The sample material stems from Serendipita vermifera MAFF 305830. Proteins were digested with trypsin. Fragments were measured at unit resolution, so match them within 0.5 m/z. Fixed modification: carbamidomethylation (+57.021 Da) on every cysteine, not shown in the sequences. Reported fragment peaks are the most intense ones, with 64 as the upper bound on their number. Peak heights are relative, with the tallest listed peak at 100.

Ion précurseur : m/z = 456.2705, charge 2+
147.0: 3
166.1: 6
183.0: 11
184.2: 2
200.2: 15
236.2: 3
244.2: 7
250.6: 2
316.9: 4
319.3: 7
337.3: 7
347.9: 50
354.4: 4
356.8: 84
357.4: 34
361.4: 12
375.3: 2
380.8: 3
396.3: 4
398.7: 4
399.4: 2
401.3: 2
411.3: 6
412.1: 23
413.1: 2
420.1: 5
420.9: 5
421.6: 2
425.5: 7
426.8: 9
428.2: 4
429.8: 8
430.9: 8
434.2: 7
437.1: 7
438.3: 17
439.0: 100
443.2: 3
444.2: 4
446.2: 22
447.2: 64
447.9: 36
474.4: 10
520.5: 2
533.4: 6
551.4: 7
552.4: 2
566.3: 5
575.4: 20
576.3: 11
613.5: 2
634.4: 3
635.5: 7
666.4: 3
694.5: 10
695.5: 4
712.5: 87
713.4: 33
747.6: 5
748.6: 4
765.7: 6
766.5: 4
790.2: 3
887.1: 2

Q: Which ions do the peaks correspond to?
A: 361.4 = y3 +TIK, 474.4 = y4 +I, 575.4 = y5 +T, 712.5 = y6 +H, 356.8 = y6^2, 200.2 = b2 +AQ, 337.3 = b3 +H, 438.3 = b4 +T, 551.4 = b5 +I, 694.5 = y6-H2O, 347.9 = y6-H2O^2, 412.1 = y7-H2O^2, 183.0 = b2-NH3, 319.3 = b3-H2O, 533.4 = b5-H2O, 634.4 = b6-H2O, 635.5 = b6-NH3, 747.6 = b7-H2O, 447.2 = prec-H2O^2, 552.4 = b5 M+1, 713.4 = y6 M+1

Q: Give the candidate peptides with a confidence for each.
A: {"AQHTITIK": 0.99}